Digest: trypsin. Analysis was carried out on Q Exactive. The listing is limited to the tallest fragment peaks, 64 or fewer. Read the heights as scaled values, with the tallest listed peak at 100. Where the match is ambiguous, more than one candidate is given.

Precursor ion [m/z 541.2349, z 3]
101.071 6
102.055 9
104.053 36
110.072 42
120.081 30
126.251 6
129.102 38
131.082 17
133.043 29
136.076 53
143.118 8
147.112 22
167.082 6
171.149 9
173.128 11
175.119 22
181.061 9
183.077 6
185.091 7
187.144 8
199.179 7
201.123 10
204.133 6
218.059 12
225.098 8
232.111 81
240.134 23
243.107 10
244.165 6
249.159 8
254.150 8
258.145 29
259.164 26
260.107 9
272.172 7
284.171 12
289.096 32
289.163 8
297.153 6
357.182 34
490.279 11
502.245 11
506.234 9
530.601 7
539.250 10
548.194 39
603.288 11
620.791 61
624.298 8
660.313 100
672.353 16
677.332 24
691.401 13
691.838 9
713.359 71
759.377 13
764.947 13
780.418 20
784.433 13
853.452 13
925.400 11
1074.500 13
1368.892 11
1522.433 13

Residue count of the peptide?
It has 15 residues.

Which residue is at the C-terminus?
K (lysine).

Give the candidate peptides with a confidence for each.
#1 C(cam)VC(cam)GAPSMVGTMSHK, probability 99%

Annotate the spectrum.
104.053: imm(M) | 110.072: imm(H) | 129.102: y1-H2O+ | 133.043: a1+ | 147.112: y1+ | 232.111: a2+ | 240.134: int. VGT-H2O | 258.145: int. VGT | 260.107: b2+ | 284.171: y2+ | 289.096: int. C(cam)GA | 502.245: y4+ | 548.194: b5+ | 603.288: y5+ | 660.313: y6+ | 759.377: y7+ | 1074.500: y10+